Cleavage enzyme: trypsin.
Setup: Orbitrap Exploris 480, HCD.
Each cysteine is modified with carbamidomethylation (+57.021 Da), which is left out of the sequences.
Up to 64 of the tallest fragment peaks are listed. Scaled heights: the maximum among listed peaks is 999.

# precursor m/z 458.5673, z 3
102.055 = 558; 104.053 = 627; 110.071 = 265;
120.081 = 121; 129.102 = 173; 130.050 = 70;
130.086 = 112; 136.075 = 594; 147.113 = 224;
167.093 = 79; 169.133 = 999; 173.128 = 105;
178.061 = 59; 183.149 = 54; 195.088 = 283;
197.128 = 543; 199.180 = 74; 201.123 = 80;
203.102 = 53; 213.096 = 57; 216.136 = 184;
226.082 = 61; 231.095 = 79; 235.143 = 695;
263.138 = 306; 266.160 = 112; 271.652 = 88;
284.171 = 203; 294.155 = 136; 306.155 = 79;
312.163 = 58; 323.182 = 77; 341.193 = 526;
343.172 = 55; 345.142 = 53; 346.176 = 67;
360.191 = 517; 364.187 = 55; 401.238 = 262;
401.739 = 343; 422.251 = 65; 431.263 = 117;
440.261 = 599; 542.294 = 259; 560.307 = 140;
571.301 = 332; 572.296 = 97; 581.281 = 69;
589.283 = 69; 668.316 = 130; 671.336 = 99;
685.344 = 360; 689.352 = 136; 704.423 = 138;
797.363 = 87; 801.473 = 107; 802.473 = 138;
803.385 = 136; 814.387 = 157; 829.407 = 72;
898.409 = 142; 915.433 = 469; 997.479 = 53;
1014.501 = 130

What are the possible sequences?
PVYVTENMVGHK - high

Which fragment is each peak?
imm. E	102.055
imm. M	104.053
imm. H	110.071
y1-H2O	129.102
y1-NH3	130.086
imm. Y	136.075
y1	147.113
int(GH-CO)	167.093
a2	169.133
int(VT-CO)	173.128
int(GH)	195.088
b2	197.128
int(VT)	201.123
int(TE-CO)	203.102
int(TE)	231.095
int(VY-CO)	235.143
int(VY)	263.138
y2-H2O	266.160
y2	284.171
int(VGH)	294.155
y3-H2O	323.182
y3	341.193
y6(2+)	343.172
int(TEN)	345.142
int(YVT-H2O)	346.176
b3	360.191
int(YVT)	364.187
y4-H2O	422.251
y4	440.261
b5-H2O	542.294
b5	560.307
y5	571.301
y10(2+)	589.283
y6-NH3	668.316
b6-H2O	671.336
y6	685.344
b6	689.352
y7-NH3	797.363
b7	803.385
y7	814.387
y8-NH3	898.409
y8	915.433
y9-NH3	997.479
y9	1014.501

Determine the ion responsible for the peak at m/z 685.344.
At m/z 685.344: y6, corresponding to the last 6 residues (NMVGHK), charge 1+.

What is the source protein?
Small ribosomal subunit protein uS19 (rpsS, Q8A480, Bacteroides thetaiotaomicron), residues 59 to 70; the same sequence is also encoded elsewhere (other genes: 2).

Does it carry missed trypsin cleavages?
There are none.